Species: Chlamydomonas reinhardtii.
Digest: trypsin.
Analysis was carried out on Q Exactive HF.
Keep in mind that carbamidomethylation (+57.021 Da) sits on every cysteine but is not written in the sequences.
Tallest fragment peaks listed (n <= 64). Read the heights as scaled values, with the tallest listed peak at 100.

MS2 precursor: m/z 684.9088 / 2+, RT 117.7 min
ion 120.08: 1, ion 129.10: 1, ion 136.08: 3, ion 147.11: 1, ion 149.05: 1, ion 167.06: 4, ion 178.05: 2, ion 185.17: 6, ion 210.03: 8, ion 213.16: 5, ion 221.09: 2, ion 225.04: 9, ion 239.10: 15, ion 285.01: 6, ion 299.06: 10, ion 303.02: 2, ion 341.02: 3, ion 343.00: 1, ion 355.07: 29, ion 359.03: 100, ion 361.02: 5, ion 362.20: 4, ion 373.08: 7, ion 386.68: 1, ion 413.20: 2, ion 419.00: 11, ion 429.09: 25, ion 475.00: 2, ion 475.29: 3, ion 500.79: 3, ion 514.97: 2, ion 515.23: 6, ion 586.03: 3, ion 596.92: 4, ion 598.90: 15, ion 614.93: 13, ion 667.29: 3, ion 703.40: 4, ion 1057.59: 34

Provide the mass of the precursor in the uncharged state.
Using (m/z − 1.00728) × 2, the mass is 1367.803 Da.

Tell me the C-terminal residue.
The residue is lysine (K).

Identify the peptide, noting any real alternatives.
LVVGPSLDLLSQK
Conf.: very strong

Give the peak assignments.
y1-H2O at 129.10; y1 at 147.11; a2 at 185.17; b2 at 213.16; y3 at 362.20; y4 at 475.29; y9 2+ at 500.79; y6 at 703.40; y10 at 1057.59

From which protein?
Uncharacterized protein (CHLRE_16g685400v5, A8ISA5), residues 61 to 73.